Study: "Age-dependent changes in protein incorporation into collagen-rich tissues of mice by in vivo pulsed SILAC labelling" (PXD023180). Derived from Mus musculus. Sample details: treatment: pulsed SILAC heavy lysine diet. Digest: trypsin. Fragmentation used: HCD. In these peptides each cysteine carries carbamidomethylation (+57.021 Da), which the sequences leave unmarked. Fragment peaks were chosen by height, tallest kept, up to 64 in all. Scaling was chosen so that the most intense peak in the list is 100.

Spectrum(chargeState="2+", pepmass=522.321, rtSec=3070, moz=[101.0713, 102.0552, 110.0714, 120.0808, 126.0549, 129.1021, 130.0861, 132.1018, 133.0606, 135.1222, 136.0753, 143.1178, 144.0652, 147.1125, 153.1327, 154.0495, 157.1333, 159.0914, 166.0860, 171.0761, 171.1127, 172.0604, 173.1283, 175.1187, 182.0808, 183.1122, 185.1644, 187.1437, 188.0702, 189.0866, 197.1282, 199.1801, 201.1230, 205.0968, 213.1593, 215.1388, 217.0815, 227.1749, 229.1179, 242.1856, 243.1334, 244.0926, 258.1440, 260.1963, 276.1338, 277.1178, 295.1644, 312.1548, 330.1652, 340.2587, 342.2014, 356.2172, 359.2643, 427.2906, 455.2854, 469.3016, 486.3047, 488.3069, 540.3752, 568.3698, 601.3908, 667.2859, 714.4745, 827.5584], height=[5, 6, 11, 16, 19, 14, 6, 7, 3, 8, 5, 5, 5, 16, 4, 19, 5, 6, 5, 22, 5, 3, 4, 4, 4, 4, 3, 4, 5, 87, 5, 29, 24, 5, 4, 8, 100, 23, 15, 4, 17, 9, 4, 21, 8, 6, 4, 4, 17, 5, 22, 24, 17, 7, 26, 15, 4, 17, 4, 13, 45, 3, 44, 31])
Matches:
* SEIIIEVLK	0.99
Mods: none; Molecular formula: C48H86N10O15; Monoisotopic mass: 1042.6274 Da; Intensity explained: 72%; Backbone bonds with an ion: 7 of 8; Source protein: Myoglobin (Mb, P04247); Location: 109-117; Organism: Mus musculus; Neutral mass: 1042.627 Da; Cleavage: one end was not made by the enzyme; Residues whose order the peaks leave open: S1-E2
Matched peaks:
217.0815  b2
189.0866  a2
601.3908  y5
714.4745  y6
827.5584  y7
199.1801  internal-II-CO
455.2854  internal-IIEV
356.2172  internal-EII
201.1230  internal-EV-CO
227.1749  internal-II
342.2014  internal-IEV
260.1963  y2
243.1334  internal-EI
330.1652  b3
359.2643  y3
488.3069  y4
147.1125  y1
469.3016  internal-EIII
229.1179  internal-EV
129.1021  y1-H2O
215.1388  internal-EI-CO
102.0552  imm E
130.0861  y1-NH3
340.2587  internal-III
242.1856  y2-H2O
312.1548  b3-H2O
213.1593  internal-VL
185.1644  internal-VL-CO